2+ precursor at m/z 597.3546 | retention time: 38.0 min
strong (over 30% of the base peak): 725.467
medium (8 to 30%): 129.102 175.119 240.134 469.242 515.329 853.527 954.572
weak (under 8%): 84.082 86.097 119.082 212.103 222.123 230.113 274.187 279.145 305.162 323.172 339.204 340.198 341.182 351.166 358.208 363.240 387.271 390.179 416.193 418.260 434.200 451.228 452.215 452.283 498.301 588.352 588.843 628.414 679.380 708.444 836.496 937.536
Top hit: (pyro)-QKTQPLQLVR (prob. 99%)
Modifications: cyclisation to pyroglutamate on the N-terminus
Elemental formula: C53H92N16O15
Error: +1.5 ppm
Intensity explained: 85%
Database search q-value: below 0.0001
Species: Sordaria macrospora
Precursor neutral mass: 1192.695 Da
Stretches of unproven order: Q1-K2
Labelled peaks: 84.08 (K-17 immonium), 86.10 (L/I immonium), 175.12 (y1), 212.10 (internal TQ-18), 222.12 (b2-18), 230.11 (internal TQ), 240.13 (b2), 274.19 (y2), 323.17 (b3-18), 339.20 (internal QPL), 340.20 (internal KTQ-18), 341.18 (b3), 358.21 (internal KTQ), 363.24 (y6^2), 387.27 (y3), 451.23 (b4-18), 452.22 (b4-17), 469.24 (b4), 498.30 (y4-17), 515.33 (y4), 588.35 (prec-18^2), 588.84 (prec-17^2), 628.41 (y5), 679.38 (b6), 708.44 (y6-17), 725.47 (y6), 836.50 (y7-17), 853.53 (y7), 954.57 (y8)

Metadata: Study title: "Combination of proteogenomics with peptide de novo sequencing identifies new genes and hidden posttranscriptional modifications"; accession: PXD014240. Derived from Sordaria macrospora. Recorded for this sample: strain: R19027 (wild type); genotype: wild type; genome: PRJNA391581; material: mycelium; time: 7 days; medium: BMM liquid medium; method: trypsin digestion, pH 8. The peptides result from digestion with trypsin.